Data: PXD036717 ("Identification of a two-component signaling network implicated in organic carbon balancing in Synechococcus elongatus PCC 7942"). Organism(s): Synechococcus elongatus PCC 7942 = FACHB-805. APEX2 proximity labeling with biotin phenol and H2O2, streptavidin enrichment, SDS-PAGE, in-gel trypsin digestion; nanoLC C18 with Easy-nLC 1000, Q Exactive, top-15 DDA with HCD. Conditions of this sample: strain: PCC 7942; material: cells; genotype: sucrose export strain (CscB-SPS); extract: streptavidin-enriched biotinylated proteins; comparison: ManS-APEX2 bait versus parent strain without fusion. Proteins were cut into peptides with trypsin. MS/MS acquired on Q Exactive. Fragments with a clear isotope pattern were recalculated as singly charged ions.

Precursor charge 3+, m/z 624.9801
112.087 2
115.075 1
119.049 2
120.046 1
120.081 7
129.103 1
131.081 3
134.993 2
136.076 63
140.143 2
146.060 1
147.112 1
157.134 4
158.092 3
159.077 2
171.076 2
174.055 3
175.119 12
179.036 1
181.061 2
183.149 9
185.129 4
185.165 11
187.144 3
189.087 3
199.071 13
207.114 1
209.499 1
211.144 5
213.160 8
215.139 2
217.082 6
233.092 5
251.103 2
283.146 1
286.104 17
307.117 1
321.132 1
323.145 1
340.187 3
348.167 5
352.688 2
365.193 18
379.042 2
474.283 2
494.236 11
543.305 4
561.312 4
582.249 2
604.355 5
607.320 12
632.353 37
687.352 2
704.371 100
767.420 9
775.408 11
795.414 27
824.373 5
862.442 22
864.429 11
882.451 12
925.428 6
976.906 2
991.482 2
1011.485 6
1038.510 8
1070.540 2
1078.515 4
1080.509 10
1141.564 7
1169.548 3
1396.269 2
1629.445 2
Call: RLGFSAYSESAPLEW[Trp->Kynurenin]R
Chance of being right: 0.90
Runners-up: n/a
Modified residues: oxidation to kynurenine on W15; Monoisotopic mass: 1871.9166 Da; Error: +1.0 ppm; Precursor neutral mass: 1871.918 Da; Order taken from the database: R1-F4
Fragment assignments:
- 112.087: imm R-NH3
- 120.081: imm F
- 131.081: SA-CO internal
- 136.076: imm Y
- 158.092: y1-NH3
- 159.077: SA internal
- 175.119: y1
- 183.149: PL-CO internal
- 189.087: SE-CO internal
- 199.071: SE-H2O internal
- 211.144: PL internal
- 217.082: SE internal
- 233.092: YS-H2O internal
- 251.103: YS internal
- 340.187: PLE internal
- 348.167: y2-NH3
- 352.688: y5^2+
- 365.193: y2
- 474.283: b4
- 494.236: y3
- 543.305: b5-H2O
- 561.312: b5
- 604.355: a6
- 607.320: y4
- 632.353: b6
- 687.352: y5-NH3
- 704.371: y5
- 767.420: a7
- 775.408: y6
- 795.414: b7
- 862.442: y7
- 864.429: b8-H2O
- 882.451: b8
- 991.482: y8
- 1011.485: b9
- 1078.515: y9
- 1080.509: b10-H2O
- 1141.564: a11
- 1169.548: b11